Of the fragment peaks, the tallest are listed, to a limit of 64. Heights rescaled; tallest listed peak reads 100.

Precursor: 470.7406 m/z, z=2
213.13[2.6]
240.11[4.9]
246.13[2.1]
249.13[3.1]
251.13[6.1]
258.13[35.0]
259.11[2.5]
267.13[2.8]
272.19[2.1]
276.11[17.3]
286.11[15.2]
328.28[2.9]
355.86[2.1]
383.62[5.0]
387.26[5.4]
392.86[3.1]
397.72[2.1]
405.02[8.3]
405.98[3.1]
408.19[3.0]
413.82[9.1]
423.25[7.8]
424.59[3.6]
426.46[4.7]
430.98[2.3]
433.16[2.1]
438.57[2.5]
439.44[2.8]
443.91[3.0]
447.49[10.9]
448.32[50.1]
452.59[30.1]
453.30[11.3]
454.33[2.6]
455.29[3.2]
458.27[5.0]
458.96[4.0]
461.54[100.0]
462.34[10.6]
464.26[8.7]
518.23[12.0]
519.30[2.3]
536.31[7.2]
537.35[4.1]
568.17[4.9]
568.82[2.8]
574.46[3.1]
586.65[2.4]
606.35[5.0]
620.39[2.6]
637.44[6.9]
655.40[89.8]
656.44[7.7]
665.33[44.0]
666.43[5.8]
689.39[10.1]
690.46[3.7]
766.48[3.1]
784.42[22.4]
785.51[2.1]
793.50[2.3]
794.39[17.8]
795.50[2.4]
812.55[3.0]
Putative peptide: [Carbamidomethyl]-VEHLEEK
Confidence: fairly high, 85%
Runners-up: another sequence or form [very low, 15%]
Chemical formula: C40H65N11O15
Calculated monoisotopic mass: 939.4662 Da
Matched intensity: 59%
Cleavages seen: 6 of 6
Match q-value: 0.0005
Protein match: Acetoin:2,6-dichlorophenolindophenol oxidoreductase subunit alpha (acoA, O31404)
Location: 266-272
Protein's organism: Bacillus subtilis
Neutral mass: 939.467 Da
Identified fragments:
258.13 a2
276.11 y2
286.11 b2
405.02 y3 or b3-18
423.25 b3
461.54 prec-18^2
518.23 y4
519.30 y4 isotope
536.31 b4
655.40 y5
656.44 y5 isotope
665.33 b5
666.43 b5 isotope
784.42 y6
785.51 y6 isotope
794.39 b6
795.50 b6 isotope

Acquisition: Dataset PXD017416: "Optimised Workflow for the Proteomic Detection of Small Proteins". The sample was prepared from Bacillus subtilis subsp. subtilis str. 168. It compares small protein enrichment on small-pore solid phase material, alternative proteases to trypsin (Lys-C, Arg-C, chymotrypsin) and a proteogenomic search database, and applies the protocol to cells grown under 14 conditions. Sample conditions: strain: 168 trp+; material: cells; extract: trypsin digest; method: LTQ Orbitrap Elite, CID. Digestion protease: trypsin. MS2 fragmentation method: CID. Fragment tolerance: 0.5 m/z.